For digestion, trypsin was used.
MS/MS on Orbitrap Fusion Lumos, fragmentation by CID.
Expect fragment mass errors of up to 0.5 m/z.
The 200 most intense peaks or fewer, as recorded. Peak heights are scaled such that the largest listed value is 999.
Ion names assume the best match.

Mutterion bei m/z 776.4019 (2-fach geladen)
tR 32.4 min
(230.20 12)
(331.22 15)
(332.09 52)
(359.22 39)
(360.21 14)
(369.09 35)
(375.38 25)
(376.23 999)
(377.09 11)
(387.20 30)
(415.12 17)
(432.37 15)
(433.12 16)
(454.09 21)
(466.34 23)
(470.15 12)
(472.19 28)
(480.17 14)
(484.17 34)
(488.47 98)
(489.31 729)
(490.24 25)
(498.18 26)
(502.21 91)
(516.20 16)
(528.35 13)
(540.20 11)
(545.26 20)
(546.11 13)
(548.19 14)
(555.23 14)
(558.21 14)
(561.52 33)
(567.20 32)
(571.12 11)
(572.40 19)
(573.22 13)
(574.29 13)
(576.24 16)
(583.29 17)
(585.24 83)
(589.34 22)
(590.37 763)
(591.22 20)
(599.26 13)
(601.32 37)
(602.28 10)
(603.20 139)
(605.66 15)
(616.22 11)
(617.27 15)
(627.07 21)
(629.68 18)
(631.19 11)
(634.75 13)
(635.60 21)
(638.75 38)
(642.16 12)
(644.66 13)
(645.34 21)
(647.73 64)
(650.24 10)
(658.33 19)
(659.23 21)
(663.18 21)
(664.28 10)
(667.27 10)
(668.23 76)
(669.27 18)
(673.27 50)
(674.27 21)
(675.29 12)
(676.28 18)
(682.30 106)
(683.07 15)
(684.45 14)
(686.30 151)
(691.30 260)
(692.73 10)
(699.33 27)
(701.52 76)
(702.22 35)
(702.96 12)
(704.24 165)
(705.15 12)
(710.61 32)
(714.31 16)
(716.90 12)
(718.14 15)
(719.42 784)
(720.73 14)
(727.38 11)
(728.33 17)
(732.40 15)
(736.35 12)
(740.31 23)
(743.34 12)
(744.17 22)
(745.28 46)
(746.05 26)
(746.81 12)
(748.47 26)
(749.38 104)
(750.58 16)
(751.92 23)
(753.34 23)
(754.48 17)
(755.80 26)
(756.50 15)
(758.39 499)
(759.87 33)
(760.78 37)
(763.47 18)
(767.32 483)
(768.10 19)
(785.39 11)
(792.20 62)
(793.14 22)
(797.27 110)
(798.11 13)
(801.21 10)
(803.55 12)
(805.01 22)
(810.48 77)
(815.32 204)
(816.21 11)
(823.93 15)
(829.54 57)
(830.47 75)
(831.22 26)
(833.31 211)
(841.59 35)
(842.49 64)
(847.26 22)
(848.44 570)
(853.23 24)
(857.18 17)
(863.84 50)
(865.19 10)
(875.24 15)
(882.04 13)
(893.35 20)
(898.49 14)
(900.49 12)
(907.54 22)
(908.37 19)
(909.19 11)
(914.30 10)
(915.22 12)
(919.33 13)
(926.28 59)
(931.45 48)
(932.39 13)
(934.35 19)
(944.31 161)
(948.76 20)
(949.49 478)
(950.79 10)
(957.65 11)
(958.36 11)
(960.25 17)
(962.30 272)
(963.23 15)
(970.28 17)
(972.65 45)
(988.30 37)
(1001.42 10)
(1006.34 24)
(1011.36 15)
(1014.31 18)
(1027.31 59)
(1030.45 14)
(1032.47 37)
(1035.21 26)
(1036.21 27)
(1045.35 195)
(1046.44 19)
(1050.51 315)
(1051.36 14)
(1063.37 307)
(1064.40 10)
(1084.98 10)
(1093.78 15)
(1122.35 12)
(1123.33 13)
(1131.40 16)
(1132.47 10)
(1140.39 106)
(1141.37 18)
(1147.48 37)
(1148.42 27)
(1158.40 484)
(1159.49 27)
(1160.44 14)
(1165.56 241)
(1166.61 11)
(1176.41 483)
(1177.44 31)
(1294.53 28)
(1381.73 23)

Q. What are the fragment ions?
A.
mz,ion
369.09,b4-H2O
376.23,y1
377.09,y1 isotope
387.20,b4
484.17,b5-H2O
489.31,y2
490.24,y2 isotope
502.21,b5
585.24,b6-H2O
590.37,y3
591.22,y3 isotope
603.20,b6
682.30,y10-H2O++
686.30,b7-H2O
691.30,y10++
704.24,b7
705.15,b7 isotope
719.42,y4
767.32,p-H2O++
815.32,b8-H2O
816.21,b8-H2O isotope
830.47,y5-H2O
833.31,b8
848.44,y5
931.45,y6-H2O
932.39,y6-H2O isotope
944.31,b9-H2O
949.49,y6
962.30,b9
963.23,b9 isotope
1032.47,y7-H2O
1045.35,b10-H2O
1046.44,b10-H2O isotope
1050.51,y7
1051.36,y7 isotope
1063.37,b10
1064.40,b10 isotope
1147.48,y8-H2O
1148.42,y8-H2O isotope
1158.40,b11-H2O
1159.49,b11-H2O isotope
1165.56,y8
1166.61,y8 isotope
1176.41,b11
1177.44,b11 isotope
1294.53,y9
1381.73,y10

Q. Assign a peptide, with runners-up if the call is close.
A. GLSEDTTEETLK[+229.1629], very high

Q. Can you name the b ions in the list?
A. b4, b5, b6, b7, b8, b9, b10 and b11.

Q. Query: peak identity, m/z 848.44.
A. Assignment for m/z 848.44: y5, i.e. the last 5 residues (EETLK), charge 1+.

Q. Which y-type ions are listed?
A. y1, y2, y3, y4, y5, y6, y7, y8, y9 and y10.